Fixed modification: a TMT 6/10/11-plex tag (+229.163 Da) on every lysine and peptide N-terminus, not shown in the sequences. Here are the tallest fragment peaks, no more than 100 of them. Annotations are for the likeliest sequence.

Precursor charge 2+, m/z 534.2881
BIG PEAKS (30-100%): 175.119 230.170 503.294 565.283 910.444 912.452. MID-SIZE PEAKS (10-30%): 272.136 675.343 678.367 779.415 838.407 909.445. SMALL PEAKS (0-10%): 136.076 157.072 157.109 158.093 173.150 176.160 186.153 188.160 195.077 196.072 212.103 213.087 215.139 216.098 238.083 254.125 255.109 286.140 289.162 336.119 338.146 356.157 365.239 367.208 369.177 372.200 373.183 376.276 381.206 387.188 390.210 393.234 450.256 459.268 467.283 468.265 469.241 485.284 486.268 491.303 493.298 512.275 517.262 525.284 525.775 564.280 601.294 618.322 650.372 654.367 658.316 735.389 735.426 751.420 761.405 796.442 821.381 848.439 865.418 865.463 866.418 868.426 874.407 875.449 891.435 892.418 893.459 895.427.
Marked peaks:
- b3, 565.283
- y4, 503.294
- y1, 175.119
- tag ion, 230.170
- b4, 678.367
- y6, 675.343
- y2-NH3, 272.136
- b5, 779.415
- b1, 393.234
- parent-NH3²⁺, 525.775
- y1-NH3, 158.093
- a1, 365.239
- b5-H2O, 761.405
- b6, 893.459
- b2, 450.256
- y3, 390.210
- y4-NH3, 486.268
- y3-NH3, 373.183
- a5, 751.420
- parent-H2O²⁺, 525.284
- y2, 289.162
- a4, 650.372
- immonium Y, 136.076
- y4-H2O, 485.284
- a6, 865.463
- y5, 618.322
- int. TN, 216.098
- y5-NH3, 601.294
- y6-NH3, 658.316
- int. GDLT, 387.188
- int. GDL, 286.140
- b6-H2O, 875.449
- int. LT, 215.139
- y3-H2O, 372.200
- y1-H2O, 157.109
Suggested sequence: YGDLTNR
Match confidence: 99%
Lower-ranked matches: nothing close
Formula: C43[13C]4H75N12[15N]O15 | Explained intensity: 64% | Bonds covered: 6 of 6 | Observed mass: 1066.562 Da | Residues whose order the peaks leave open: none

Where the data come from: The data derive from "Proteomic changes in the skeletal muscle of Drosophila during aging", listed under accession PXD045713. The sample was obtained from Drosophila melanogaster. Experimental condition: run type: fraction series; strain: w1118; material: thorax (skeletal muscle), male; mixed conditions: age 1 week and 8 weeks; fraction: 13. The digest was prepared with trypsin. Acquired on Orbitrap Fusion with HCD.